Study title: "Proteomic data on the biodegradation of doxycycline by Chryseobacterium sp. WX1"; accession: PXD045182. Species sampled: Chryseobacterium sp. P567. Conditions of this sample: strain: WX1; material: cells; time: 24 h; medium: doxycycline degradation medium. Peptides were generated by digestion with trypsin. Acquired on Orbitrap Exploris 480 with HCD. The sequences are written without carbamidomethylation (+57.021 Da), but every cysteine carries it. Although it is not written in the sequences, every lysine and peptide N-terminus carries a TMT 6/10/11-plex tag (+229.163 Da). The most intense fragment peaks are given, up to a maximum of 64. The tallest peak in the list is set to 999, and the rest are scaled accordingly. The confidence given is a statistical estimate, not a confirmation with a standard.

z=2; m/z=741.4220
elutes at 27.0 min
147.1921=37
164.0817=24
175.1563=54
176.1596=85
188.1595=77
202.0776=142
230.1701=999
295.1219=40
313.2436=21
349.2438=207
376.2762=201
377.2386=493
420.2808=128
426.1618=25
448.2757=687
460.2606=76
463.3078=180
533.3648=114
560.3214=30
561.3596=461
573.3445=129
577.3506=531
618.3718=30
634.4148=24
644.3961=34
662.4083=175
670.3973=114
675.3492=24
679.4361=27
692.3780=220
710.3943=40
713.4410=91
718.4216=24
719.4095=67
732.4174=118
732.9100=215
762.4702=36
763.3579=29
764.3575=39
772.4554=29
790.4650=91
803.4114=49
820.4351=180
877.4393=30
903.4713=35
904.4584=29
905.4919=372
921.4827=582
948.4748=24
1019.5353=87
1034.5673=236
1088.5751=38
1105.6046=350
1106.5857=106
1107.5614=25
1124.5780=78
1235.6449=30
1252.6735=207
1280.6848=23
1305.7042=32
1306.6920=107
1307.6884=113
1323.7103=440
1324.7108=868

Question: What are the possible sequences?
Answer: FAITQDNSK
How sure: 0.99

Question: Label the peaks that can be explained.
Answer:
  230.1701 tag ion
  448.2757 b(2)
  921.4827 y(6)
  577.3506 y(3)
  377.2386 b(1)
  561.3596 b(3)
  905.4919 b(6)
  1105.6046 y(8)
  1034.5673 y(7)
  692.3780 y(4)
  732.9100 precursor-17^2
  349.2438 a(1)
  376.2762 y(1)
  463.3078 y(2)
  820.4351 y(5)
  662.4083 b(4)
  420.2808 a(2)
  732.4174 precursor-18^2
  533.3648 a(3)
  790.4650 b(5)
  1019.5353 b(7)
  803.4114 y(5)-17
  762.4702 a(5)
  903.4713 y(6)-18
  644.3961 b(4)-18
  560.3214 y(3)-17
  772.4554 b(5)-18
  904.4584 y(6)-17
  675.3492 y(4)-17
  634.4148 a(4)

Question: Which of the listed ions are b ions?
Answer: b1, b2, b3, b4, b5, b6 and b7.

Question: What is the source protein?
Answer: SDR family NAD(P)-dependent oxidoreductase (EG352_08175, A0AAD0YRX1, Chryseobacterium indologenes), residues 1897 to 1905.

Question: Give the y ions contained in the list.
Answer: y1, y2, y3, y4, y5, y6, y7 and y8.